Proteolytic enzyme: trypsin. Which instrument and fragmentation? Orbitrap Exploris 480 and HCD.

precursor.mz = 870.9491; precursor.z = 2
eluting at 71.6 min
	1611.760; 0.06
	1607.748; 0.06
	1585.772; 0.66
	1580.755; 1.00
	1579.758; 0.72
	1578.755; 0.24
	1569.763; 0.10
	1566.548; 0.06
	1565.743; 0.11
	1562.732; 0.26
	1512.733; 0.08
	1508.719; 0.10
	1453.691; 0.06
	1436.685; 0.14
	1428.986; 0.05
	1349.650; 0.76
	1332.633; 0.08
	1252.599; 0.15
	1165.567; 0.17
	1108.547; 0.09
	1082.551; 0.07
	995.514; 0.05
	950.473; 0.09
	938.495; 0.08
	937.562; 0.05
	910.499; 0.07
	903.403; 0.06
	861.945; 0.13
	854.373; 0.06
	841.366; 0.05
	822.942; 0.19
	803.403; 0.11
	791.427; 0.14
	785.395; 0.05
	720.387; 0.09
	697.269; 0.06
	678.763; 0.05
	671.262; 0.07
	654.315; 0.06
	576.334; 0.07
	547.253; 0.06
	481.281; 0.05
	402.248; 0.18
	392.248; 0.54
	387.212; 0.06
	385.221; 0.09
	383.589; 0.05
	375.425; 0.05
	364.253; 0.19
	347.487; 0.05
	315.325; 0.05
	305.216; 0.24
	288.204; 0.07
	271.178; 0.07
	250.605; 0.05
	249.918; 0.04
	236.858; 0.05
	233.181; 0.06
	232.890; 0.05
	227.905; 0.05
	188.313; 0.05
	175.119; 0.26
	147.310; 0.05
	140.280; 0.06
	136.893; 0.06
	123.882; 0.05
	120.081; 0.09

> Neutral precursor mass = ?
1739.884 Da, i.e. (m/z − 1.00728) × 2.

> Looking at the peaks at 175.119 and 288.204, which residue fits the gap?
The spacing comes out at 113.085. That corresponds to leucine or isoleucine (L/I), residue mass 113.084.

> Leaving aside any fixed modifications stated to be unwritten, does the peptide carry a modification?
Yes. The peptide carries the following: a TMTpro tag on the N-terminus.

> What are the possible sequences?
{"(tmtpro)-SPSGSAFGSQENLR": "99%"}

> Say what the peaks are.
{"imm(F)": 120.081, "y1": 175.119, "y2-NH3": 271.178, "y2": 288.204, "tag ion": 305.216, "a1": 364.253, "y3-NH3": 385.221, "b1": 392.248, "y3": 402.248, "int(PSGSAF)": 547.253, "b3": 576.334, "b5": 720.387, "y7-H2O": 785.395, "b6": 791.427, "y7": 803.403, "precursor-H2O 2+": 861.945, "a7": 910.499, "b7": 938.495, "y8": 950.473, "b8": 995.514, "b9": 1082.551, "y10": 1108.547, "y11": 1165.567, "y12": 1252.599, "y13-NH3": 1332.633, "y13": 1349.650, "b12": 1453.691}

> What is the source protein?
Dedicator of cytokinesis protein 7 (Dock7, Q8R1A4), residues 1420 to 1433.

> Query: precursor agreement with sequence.
The expected m/z is 870.9454, making the error +4.2 ppm.

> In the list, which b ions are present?
b1, b3, b5, b6, b7, b8, b9 and b12.

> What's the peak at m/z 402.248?
Identity of m/z 402.248: y3 - the last 3 residues (NLR), charge 1+.